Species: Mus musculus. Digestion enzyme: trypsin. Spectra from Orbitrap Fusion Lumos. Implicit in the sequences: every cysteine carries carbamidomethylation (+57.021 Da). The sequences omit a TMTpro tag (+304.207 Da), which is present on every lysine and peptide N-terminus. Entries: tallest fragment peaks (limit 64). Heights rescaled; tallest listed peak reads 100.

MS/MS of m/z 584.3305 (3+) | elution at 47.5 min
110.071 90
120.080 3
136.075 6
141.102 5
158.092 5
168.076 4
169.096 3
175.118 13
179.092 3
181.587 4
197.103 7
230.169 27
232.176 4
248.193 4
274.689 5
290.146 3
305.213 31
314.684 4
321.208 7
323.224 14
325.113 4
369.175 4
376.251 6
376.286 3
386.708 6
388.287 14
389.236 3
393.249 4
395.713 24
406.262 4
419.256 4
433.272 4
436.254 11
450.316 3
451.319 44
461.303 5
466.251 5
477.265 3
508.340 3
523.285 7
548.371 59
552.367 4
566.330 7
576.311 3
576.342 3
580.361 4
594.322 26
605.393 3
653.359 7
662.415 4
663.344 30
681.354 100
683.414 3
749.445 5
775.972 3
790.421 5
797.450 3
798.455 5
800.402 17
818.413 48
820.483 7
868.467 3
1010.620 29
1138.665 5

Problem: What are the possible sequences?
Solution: MSASHIASNPK, probability 0.99

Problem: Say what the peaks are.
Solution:
ion	m/z
imm(H)	110.071
y2^2+	274.689
tag ion	305.213
b1	436.254
y1	451.319
b6^2+	466.251
b2	523.285
y2	548.371
a3	566.330
b3-H2O	576.311
b3	594.322
a4	653.359
y3	662.415
b4-H2O	663.344
b4	681.354
y4	749.445
a5	790.421
b5-H2O	800.402
b5	818.413
y5	820.483

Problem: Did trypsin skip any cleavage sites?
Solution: Missed cleavages: none.

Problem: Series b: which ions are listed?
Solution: b1, b2, b3, b4, b5 and b6.